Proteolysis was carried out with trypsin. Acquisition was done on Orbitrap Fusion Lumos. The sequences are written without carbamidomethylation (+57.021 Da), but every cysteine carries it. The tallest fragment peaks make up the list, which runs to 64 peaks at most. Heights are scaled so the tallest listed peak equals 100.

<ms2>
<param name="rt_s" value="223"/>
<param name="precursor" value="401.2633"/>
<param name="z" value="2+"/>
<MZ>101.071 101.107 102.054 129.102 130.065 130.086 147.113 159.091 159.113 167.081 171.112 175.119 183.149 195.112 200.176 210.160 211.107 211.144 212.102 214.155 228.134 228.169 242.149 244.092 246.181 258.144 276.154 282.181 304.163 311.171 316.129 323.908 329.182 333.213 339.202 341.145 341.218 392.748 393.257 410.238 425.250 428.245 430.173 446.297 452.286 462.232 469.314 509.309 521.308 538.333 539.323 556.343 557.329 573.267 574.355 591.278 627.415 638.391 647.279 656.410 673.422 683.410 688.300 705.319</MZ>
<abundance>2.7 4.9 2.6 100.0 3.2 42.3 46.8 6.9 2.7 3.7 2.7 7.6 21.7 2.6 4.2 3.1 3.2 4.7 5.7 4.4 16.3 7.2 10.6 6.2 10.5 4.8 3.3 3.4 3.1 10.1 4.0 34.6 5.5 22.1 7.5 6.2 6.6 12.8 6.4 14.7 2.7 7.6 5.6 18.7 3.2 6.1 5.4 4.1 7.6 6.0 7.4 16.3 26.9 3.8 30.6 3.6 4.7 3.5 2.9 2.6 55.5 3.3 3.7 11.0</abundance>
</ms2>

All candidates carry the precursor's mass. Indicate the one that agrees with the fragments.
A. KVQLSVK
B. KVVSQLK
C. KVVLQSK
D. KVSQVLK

A
b and y ions matched to peaks: 9 for A, 4 for B, 4 for C and 4 for D.

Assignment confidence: firm
Fragment annotation:
m/z 147.113: y1+
m/z 246.181: y2+
m/z 333.213: y3+
m/z 446.297: y4+
m/z 574.355: y5+
m/z 673.422: y6+
m/z 228.169: b2+
m/z 469.314: b4+
m/z 556.343: b5+
m/z 129.102: y1-H2O+
m/z 130.086: y1-NH3+
m/z 557.329: y5-NH3+
m/z 210.160: b2-H2O+
m/z 211.144: b2-NH3+
m/z 339.202: b3-NH3+
m/z 452.286: b4-NH3+
m/z 538.333: b5-H2O+
m/z 539.323: b5-NH3+
m/z 638.391: b6-NH3+
m/z 101.107: a1+
m/z 200.176: a2+
m/z 392.748: precursor-NH3++
m/z 214.155: int QL-CO
m/z 228.134: int VQ
m/z 242.149: int QL
m/z 311.171: int QLS-H2O
m/z 329.182: int QLS
m/z 341.218: int VQL
m/z 101.071: imm. Q